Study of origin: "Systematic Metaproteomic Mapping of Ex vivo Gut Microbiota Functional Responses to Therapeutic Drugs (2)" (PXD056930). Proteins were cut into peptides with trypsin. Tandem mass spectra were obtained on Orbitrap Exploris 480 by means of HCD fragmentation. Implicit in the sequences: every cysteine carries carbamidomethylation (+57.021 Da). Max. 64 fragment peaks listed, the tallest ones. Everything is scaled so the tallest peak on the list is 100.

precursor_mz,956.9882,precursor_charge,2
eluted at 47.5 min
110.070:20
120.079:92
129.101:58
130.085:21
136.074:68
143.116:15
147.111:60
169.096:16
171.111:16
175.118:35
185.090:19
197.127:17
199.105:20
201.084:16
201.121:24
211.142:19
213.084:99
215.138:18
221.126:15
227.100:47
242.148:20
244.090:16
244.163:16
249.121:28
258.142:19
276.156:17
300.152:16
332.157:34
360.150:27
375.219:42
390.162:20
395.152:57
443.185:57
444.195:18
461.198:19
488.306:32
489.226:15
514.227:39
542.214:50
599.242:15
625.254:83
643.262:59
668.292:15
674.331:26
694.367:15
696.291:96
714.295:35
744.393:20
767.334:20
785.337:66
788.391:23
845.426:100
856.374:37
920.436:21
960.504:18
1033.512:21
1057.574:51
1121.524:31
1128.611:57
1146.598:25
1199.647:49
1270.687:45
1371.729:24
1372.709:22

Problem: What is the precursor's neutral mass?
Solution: Using (m/z − 1.00728) × 2, the mass is 1911.962 Da.

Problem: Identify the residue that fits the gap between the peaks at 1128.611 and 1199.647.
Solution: For a gap of 71.036, the match is alanine (A), with residue mass 71.037.

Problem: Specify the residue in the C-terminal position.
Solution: The residue is lysine (K).

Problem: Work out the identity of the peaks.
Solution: {"y1": 147.111, "y2": 276.156, "y3": 375.219, "y4": 488.306, "y8": 845.426, "y10": 1057.574, "y11": 1128.611, "y12": 1199.647, "y13": 1270.687, "y14": 1371.729, "b4": 395.152, "b5": 542.214, "b6": 643.262, "b7": 714.295, "b8": 785.337, "b9": 856.374, "y1-H2O": 129.101, "y1-NH3": 130.085, "y2-H2O": 258.142, "b6-H2O": 625.254, "b7-H2O": 696.291, "b8-H2O": 767.334, "a5": 514.227, "internal AV-CO": 143.116, "internal AP": 169.096, "internal AV": 171.111, "internal PD-CO": 185.090, "internal PD": 213.084, "internal FT-CO": 221.126, "internal AAV": 242.148, "internal FT": 249.121, "internal GEI": 300.152, "internal PDF": 360.150, "internal PDFT": 461.198, "imm. F": 120.079}

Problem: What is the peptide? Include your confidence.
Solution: (-17.03)-QAPDFTAAAVLGNGEIVEK (confidence 99%)

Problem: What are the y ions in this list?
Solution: y1, y2, y3, y4, y8, y10, y11, y12, y13 and y14.

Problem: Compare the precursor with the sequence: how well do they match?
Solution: m/z calculated: 956.9862. Resulting error: +2.1 ppm.

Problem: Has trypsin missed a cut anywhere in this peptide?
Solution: Zero missed sites.

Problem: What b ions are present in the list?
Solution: b4, b5, b6, b7, b8 and b9.